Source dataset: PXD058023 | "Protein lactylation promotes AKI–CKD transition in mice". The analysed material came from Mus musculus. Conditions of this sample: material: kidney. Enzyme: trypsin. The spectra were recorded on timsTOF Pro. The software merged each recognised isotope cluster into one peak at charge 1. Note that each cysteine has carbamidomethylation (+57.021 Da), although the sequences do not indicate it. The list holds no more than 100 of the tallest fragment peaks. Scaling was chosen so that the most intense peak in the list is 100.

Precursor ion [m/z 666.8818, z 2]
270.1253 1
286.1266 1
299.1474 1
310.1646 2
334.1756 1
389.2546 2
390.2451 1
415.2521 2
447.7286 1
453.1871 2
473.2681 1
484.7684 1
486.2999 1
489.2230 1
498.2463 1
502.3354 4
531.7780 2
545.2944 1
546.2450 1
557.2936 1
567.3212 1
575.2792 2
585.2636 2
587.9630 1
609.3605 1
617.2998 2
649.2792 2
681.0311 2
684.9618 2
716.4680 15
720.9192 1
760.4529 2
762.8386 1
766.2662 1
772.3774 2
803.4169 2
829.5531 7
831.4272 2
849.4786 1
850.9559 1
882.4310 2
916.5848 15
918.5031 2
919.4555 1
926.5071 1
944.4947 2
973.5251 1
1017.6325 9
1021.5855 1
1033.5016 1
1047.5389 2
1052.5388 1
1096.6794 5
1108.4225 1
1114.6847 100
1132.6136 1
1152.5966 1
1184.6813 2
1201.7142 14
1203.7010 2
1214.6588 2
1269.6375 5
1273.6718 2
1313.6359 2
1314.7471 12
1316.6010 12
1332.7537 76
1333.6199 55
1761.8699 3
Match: MSPTSLK(hib)ITLR
ID confidence: probable, 90%
Molecular formula: C58H105N15O18S
Calculated monoisotopic mass: 1331.7483 Da
Bonds covered: 8 of 10
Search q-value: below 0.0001
Residues the ladder does not order: T9-R11
Labelled peaks: 389.2546 = y(3); 502.3354 = y(4); 617.2998 = b(6); 716.4680 = y(5); 829.5531 = y(6); 831.4272 = b(7); 916.5848 = y(7); 926.5071 = b(8)-H2O; 1017.6325 = y(8); 1096.6794 = y(9)-H2O; 1114.6847 = y(9); 1184.6813 = y(10)-NH3; 1201.7142 = y(10); 1332.7537 = parent